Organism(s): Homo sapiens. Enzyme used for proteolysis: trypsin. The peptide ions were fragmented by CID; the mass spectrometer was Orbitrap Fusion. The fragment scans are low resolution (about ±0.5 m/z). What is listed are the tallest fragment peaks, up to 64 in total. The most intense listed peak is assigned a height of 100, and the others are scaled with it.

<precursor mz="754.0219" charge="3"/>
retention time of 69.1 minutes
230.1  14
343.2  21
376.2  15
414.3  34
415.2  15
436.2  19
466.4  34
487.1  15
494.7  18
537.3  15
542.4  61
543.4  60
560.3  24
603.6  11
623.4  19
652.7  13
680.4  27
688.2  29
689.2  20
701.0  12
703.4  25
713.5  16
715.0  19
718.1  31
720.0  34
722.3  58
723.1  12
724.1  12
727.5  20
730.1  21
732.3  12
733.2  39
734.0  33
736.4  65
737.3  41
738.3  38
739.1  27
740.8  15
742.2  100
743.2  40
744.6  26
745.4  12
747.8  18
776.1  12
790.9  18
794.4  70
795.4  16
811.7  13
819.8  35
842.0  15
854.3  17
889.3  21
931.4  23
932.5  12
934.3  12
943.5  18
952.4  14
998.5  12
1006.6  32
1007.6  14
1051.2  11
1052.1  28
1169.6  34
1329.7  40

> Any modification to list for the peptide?
Yes. Reportable: a TMT 6/10/11-plex tag on the N-terminus, carbamidomethylation on C9, carbamidomethylation on C15 and a TMT 6/10/11-plex tag on K16.

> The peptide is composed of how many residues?
A total of 16 residues.

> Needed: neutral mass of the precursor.
2259.044 Da, the result of (m/z minus 1.00728) times 3.

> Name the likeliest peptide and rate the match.
1) (tmt)-QEMTSTVYC(cam)HGGGSC(cam)K(tmt) (confidence 99%)

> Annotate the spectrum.
y1 376.2, y7 2+ 466.4, y8-H2O 2+ 537.3, y3 623.4, y4 680.4, b12 2+ 790.9, y6 794.4, y6 isotope 795.4, b13 2+ 819.8, y7 931.4, y7 isotope 932.5, b7 1006.6, b7 isotope 1007.6, b8 1169.6, b9 1329.7

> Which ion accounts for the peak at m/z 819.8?
Ion b13 2+ is the peak at m/z 819.8: the first 13 residues (QEMTSTVYCHGGG), charge 2+.